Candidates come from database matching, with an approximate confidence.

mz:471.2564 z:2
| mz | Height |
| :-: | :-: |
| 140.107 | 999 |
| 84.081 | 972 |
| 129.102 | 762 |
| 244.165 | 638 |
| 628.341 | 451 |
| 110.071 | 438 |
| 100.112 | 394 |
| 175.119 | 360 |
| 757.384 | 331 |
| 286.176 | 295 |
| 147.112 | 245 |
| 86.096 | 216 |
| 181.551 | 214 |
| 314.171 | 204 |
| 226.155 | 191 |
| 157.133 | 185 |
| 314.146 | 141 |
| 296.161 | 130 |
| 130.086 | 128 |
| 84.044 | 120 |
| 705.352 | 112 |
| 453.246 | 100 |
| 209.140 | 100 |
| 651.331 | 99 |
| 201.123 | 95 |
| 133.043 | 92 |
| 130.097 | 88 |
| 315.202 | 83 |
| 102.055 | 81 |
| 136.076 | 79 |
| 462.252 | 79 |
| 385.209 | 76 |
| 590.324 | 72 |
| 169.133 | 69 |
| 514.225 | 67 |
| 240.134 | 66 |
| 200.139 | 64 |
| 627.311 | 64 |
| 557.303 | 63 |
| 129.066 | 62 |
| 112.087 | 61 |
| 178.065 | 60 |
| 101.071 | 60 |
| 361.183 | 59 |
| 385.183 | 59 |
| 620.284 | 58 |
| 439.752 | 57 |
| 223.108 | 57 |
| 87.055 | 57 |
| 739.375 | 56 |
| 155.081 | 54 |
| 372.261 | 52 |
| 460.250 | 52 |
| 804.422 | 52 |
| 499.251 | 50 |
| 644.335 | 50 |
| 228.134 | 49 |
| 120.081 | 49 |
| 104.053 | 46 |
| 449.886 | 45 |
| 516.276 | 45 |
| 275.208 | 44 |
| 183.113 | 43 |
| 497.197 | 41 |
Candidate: K[+56.0262]EANQAPK [80%]; else [+56.0262]-KEANQAPK [5%]
Too few site-determining ions to place the modification firmly.
Organism: Homo sapiens | Neutral mass: 940.498 Da
Peak labels (first sequence): 84.081 -> immonium K-NH3 | 129.102 -> y1-H2O | 244.165 -> y2 | 628.341 -> y6 | 757.384 -> y7 | 286.176 -> a2 | 147.112 -> y1 | 314.171 -> b2 | 226.155 -> y2-H2O | 157.133 -> a1 | 314.146 -> int(ANQ) | 296.161 -> b2-H2O | 130.086 -> y1-NH3 | 84.044 -> immonium E-H2O | 315.202 -> y3 | 102.055 -> immonium E | 462.252 -> p-H2O^2 | 385.209 -> b3 | 627.311 -> b5 | 557.303 -> y5 | 101.071 -> immonium Q | 385.183 -> int(ANQA) | 87.055 -> immonium N | 739.375 -> y7-H2O | 499.251 -> b4

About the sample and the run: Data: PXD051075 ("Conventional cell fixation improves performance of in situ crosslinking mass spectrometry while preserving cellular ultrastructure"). Species in the dataset: Escherichia coli and Homo sapiens. The sample: strain: A549; material: cells; treatment: 4% formaldehyde fixation; dose: 1 mM labeling reagent; time: 30 min labeling; medium: Ham's F-12K with 10% FBS. The peptides result from digestion with trypsin. MS2 spectra: HCD, acquired on Orbitrap Eclipse.